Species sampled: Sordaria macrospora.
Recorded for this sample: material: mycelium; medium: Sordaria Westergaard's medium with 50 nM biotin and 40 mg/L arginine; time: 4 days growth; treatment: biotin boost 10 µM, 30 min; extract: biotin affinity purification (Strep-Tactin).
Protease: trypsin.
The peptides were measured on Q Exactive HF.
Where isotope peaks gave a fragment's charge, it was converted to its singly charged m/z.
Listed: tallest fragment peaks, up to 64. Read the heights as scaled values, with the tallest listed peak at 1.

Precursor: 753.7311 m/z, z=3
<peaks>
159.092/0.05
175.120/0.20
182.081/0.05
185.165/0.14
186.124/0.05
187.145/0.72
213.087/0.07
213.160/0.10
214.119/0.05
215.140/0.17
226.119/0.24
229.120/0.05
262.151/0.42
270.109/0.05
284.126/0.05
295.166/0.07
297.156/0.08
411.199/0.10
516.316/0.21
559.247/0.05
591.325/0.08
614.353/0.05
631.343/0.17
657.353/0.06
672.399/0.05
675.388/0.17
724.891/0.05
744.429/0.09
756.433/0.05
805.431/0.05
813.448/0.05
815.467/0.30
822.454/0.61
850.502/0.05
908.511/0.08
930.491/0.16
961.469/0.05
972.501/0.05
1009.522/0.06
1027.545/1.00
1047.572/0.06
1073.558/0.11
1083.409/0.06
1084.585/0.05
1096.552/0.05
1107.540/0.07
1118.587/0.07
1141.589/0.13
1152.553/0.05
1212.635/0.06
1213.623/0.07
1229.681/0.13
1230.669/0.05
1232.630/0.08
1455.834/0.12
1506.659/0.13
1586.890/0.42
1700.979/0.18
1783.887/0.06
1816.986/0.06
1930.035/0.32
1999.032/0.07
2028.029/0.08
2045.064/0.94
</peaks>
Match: KSFQALFPQANPDALDLLDR (0.99)
Modifications: none | Molecular formula: C102H159N27O31 | Share of listed intensity explained: 36% | Bonds covered: 11 of 19
Assigned peaks: 175.12 (y1), 284.13 (int PDA), 297.16 (int PQA), 411.20 (int PQAN), 516.32 (y4), 631.34 (y5), 675.39 (b6), 744.43 (y6), 805.43 (b7-17), 815.47 (y7), 822.45 (b7), 930.49 (y8), 1027.55 (y9), 1047.57 (b9), 1141.59 (y10), 1212.64 (y11)